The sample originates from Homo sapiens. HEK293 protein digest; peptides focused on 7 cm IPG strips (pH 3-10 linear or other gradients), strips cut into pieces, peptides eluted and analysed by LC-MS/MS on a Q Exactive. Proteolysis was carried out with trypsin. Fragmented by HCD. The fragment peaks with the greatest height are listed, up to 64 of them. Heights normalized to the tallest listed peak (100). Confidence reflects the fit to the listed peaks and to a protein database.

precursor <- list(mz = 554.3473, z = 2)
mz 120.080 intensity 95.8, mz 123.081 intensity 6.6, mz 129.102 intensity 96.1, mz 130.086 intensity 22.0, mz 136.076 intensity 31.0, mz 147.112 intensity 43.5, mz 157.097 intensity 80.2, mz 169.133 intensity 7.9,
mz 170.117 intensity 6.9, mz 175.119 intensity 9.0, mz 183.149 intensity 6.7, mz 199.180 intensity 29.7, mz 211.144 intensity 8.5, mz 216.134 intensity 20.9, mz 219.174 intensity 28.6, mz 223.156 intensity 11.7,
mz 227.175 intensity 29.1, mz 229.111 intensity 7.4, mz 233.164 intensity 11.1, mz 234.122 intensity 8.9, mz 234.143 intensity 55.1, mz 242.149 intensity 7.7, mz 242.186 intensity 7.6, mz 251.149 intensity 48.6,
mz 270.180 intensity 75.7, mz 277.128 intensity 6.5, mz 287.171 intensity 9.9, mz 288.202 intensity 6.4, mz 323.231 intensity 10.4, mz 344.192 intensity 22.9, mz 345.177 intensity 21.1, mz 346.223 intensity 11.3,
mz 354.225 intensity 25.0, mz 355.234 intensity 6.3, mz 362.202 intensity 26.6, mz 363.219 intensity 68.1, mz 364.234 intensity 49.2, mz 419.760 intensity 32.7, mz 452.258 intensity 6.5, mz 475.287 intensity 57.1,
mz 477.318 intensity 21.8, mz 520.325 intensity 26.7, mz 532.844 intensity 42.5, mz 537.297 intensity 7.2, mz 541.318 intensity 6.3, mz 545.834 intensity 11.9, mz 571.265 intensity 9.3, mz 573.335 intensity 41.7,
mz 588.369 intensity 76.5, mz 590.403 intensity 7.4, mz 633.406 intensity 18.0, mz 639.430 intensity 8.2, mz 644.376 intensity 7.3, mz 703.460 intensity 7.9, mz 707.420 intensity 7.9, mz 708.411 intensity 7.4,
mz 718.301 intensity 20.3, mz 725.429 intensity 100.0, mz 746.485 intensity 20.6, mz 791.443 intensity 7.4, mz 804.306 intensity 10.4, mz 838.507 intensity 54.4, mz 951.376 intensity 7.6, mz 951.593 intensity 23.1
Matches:
1. [Carbamyl]-LLLHLIQSK | firm
Molecular formula: C51H90N14O13; Share of listed intensity explained: 70%; Bond coverage: 8 of 8; From protein: BLOC-2 complex member HPS5 (HPS5, Q9UPZ3); Location: 1031-1039; Species: Homo sapiens; Observed mass: 1106.680 Da; Order not fixed by the main ion series: none
Peak labels:
147.11	y(1)+
234.14	y(2)+
362.20	y(3)+
475.29	y(4)+
588.37	y(5)+
725.43	y(6)+
363.22	y(6)++
838.51	y(7)+
419.76	y(7)++
951.59	y(8)+
157.10	b(1)+
270.18	b(2)+
520.33	b(4)+
633.41	b(5)+
746.49	b(6)+
130.09	y(1)-NH3+
216.13	y(2)-H2O+
344.19	y(3)-H2O+
345.18	y(3)-NH3+
707.42	y(6)-H2O+
129.10	a(1)+
242.19	a(2)+
545.83	precursor-NH3++
199.18	int. LL-CO
223.16	int. LH-CO
227.18	int. LL
242.15	int. IQ
251.15	int. LH
355.23	int. LIQ
364.23	int. LLH
477.32	int. LLHL